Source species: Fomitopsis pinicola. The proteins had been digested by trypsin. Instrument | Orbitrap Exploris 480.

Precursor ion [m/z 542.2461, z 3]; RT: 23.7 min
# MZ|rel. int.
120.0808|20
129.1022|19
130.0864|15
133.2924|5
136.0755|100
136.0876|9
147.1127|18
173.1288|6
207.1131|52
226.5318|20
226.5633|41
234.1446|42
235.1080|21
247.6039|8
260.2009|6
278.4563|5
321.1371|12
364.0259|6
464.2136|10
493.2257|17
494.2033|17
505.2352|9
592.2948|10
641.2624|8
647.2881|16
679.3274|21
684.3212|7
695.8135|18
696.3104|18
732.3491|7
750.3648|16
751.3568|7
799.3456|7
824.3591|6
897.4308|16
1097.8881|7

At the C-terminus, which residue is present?
Residue: lysine (K).

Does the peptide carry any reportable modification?
None.

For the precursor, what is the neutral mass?
The neutral mass is 1623.716 Da, from (m/z − 1.00728) × 3.

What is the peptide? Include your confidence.
YAPSGDHFASVGSDSK
Confidence: very strong, 99%

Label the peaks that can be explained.
147.1127 -> y1, 234.1446 -> y2, 493.2257 -> y5, 592.2948 -> y6, 679.3274 -> y7, 750.3648 -> y8, 897.4308 -> y9, 647.2881 -> y13++, 695.8135 -> y14++, 464.2136 -> y14+++, 235.1080 -> b2, 129.1022 -> y1-H2O, 130.0864 -> y1-NH3, 732.3491 -> y8-H2O, 207.1131 -> a2, 494.2033 -> internal-PSGDH, 120.0808 -> imm F, 136.0755 -> imm Y, 696.3104 -> y14++ iso1